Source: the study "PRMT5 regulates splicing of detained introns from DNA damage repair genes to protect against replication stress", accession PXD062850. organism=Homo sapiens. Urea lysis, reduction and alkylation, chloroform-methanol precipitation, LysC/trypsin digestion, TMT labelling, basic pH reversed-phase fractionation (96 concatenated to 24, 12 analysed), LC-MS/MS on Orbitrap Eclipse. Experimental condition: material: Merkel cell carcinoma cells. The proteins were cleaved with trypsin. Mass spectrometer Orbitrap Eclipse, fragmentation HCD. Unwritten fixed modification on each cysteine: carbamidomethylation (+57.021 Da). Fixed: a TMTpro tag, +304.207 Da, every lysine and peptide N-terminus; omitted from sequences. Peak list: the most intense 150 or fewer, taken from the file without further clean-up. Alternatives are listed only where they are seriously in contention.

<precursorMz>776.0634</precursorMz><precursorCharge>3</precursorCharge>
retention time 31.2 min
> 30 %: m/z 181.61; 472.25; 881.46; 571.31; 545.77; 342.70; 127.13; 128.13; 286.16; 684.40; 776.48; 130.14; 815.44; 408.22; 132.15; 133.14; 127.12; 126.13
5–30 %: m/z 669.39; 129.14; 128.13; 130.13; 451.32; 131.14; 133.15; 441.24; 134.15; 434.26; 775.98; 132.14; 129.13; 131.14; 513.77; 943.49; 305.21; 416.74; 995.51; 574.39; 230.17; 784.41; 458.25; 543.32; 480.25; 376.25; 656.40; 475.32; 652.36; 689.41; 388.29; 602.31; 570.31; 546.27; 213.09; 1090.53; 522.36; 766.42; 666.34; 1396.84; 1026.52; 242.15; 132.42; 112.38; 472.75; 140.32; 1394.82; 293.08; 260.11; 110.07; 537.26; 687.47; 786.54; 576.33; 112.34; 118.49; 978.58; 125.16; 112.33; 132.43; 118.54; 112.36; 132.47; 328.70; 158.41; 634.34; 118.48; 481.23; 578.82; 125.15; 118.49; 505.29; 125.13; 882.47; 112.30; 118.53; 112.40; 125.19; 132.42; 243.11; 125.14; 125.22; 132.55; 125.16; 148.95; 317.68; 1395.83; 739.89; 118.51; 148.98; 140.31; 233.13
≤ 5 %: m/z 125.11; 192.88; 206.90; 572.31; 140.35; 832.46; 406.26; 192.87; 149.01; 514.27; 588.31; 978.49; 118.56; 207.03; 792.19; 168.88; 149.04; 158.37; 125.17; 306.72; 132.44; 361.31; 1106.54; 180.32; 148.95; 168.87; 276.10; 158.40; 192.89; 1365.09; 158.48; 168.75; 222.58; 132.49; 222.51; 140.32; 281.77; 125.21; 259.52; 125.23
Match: EHIMQM[+15.9949]LQNPDW[+31.9898]K
Confidence: 90%
Alternative assignments: none close
Modified residues: oxidation on M6 and dioxidation on W12
Elemental formula: C89[13C]14H162N22[15N]4O30S2
Theoretical neutral mass: 2325.1743 Da
Share of listed intensity explained: 63%
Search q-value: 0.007
Protein: Importin-5 (IPO5, O00410)
Protein's organism: Homo sapiens
Stretches of unproven order: none
Marked peaks: imm. H = 110.07 | reporter ion = 126.13 | reporter ion = 127.12 | reporter ion = 127.13 | reporter ion = 128.13 | reporter ion = 128.13 | reporter ion = 129.13 | reporter ion = 129.14 | reporter ion = 130.13 | reporter ion = 130.14 | reporter ion = 131.14 | reporter ion = 131.14 | reporter ion = 132.14 | reporter ion = 132.15 | reporter ion = 133.14 | reporter ion = 133.15 | reporter ion = 134.15 | int. PD = 213.09 | int. LQ = 242.15 | int. QN = 243.11 | int. MQ = 260.11 | int. QM[+15.9949] = 276.10 | b2^2 = 286.16 | intact tag = 305.21 | b3^2 = 342.70 | a1 = 406.26 | b4^2 = 408.22 | b1 = 434.26 | y4^2 = 441.24 | y1 = 451.32 | b5^2 = 472.25 | b5^2 isotope = 472.75 | b6-NH3^2 = 537.26 | a2 = 543.32 | b6^2 = 545.77 | b6^2 isotope = 546.27 | b2 = 571.31 | b2 isotope = 572.31 | b7^2 = 602.31 | y2-NH3 = 652.36 | a3 = 656.40 | b8^2 = 666.34 | y2 = 669.39 | b3 = 684.40 | y3 = 784.41 | b4 = 815.44 | y4 = 881.46 | y4 isotope = 882.47 | b5 = 943.49 | y5-NH3 = 978.49 | y5 = 995.51 | b6 = 1090.53 | y6-NH3 = 1106.54